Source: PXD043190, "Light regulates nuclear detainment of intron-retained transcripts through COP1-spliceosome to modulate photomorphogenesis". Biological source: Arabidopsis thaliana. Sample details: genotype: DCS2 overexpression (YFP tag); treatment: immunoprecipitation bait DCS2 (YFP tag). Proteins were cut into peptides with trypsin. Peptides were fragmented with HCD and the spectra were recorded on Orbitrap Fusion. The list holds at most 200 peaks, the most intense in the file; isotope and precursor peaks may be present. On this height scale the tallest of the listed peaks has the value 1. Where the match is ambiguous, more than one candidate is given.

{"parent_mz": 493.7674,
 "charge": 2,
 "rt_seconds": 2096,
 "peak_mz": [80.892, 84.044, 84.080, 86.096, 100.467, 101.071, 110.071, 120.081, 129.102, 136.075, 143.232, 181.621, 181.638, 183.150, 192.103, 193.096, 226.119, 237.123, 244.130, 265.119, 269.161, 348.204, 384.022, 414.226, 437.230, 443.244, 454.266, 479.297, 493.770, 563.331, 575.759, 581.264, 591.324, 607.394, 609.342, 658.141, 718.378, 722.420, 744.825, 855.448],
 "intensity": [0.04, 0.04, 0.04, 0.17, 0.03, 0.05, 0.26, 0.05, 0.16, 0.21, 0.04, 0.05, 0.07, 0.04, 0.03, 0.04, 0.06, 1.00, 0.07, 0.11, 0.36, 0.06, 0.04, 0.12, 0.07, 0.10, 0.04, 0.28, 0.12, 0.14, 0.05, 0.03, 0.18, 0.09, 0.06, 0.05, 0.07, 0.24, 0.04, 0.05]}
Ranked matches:
- TYDKPIHI (prob. 99%)
PTMs: none
Molecular formula: C46H71N11O13
Monoisotopic mass: 985.5233 Da
Precursor error: -3.1 ppm
Matched intensity: 68%
Residues the ladder does not order: P5-I6, H7-I8
Peak annotations: 237.12 a2; 269.16 y2; 479.30 y4; 110.07 imm H; 722.42 y6; 136.08 imm Y; 86.10 imm L/I; 493.77 precursor++; 265.12 b2; 443.24 y7++; 607.39 y5; 244.13 int DK; 718.38 b6; 348.20 int PIH; 84.08 imm K-NH3; 454.27 int DKPI